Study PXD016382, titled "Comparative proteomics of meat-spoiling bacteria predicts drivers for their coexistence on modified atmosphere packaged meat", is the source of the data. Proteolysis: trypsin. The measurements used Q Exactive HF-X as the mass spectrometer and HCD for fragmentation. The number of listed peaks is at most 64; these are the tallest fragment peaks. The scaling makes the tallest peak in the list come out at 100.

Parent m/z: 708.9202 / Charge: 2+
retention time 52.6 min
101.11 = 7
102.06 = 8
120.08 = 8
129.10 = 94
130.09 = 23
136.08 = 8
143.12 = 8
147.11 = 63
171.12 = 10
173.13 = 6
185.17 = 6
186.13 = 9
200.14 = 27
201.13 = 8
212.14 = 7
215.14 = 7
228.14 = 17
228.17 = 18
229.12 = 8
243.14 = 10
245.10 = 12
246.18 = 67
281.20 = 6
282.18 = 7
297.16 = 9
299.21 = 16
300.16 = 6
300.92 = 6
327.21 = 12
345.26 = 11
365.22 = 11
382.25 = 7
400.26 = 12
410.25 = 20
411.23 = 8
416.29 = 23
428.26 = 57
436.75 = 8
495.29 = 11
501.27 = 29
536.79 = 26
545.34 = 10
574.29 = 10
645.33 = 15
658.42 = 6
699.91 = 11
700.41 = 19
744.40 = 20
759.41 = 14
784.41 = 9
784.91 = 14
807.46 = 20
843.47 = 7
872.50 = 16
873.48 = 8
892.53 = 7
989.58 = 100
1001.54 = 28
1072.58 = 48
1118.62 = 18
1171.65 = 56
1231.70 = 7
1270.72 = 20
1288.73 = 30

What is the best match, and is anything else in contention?
KGLEPSFIEAVVK
Confidence in the match: confident

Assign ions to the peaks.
{"101.11": "a1", "102.06": "immonium E", "120.08": "immonium F", "129.10": "y1-H2O", "130.09": "y1-NH3", "143.12": "internal GL-CO", "147.11": "y1", "171.12": "internal GL", "186.13": "b2", "215.14": "internal LE-CO", "228.17": "y2-H2O", "243.14": "internal LE", "246.18": "y2", "281.20": "b3-H2O", "282.18": "b3-NH3", "299.21": "b3", "300.16": "internal GLE", "345.26": "y3", "400.26": "a4", "410.25": "b4-H2O", "411.23": "b4-NH3", "416.29": "y4", "428.26": "b4", "436.75": "b8++", "495.29": "y9++", "501.27": "b9++", "536.79": "b10++", "545.34": "y5", "645.33": "internal PSFIEA", "658.42": "y6", "699.91": "parent-H2O++", "700.41": "parent-NH3++", "759.41": "b7", "872.50": "b8", "892.53": "y8", "989.58": "y9", "1001.54": "b9", "1072.58": "b10", "1118.62": "y10", "1171.65": "b11", "1231.70": "y11", "1270.72": "b12", "1288.73": "y12"}

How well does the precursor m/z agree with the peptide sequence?
The theoretical value, m/z 708.9085, yields a relative error of +16.5 ppm.

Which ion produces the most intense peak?
For m/z 989.58, the assignment is y9: the last 9 residues (PSFIEAVVK), charge 1+.